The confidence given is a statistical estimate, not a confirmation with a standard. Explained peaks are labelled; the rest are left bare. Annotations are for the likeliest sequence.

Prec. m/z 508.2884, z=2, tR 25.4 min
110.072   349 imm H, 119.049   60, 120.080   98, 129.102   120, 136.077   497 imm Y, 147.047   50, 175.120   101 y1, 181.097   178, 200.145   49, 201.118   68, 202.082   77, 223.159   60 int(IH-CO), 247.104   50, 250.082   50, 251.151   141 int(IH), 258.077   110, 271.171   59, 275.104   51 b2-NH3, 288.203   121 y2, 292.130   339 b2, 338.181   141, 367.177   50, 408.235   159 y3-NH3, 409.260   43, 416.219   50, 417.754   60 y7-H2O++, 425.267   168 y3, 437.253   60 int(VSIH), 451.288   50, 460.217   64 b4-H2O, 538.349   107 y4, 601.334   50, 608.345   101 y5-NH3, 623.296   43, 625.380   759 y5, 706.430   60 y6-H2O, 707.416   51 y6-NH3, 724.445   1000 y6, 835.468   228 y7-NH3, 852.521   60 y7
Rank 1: YQVSIHLR [secure]
Elemental formula: C46H74N14O12 | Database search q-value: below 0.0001 | From protein: Sodium/potassium-transporting ATPase subunit alpha (ATP1A4, G1TE72) | Position in protein: 494-501 | Residues the ladder does not order: none

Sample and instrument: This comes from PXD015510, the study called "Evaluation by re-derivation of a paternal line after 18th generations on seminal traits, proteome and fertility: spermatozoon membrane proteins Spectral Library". Sample organism: Oryctolagus cuniculus cuniculus. Sample conditions: strain: paternal line R; material: spermatozoa. Protein digestion was performed with trypsin. These spectra were measured on TripleTOF 5600.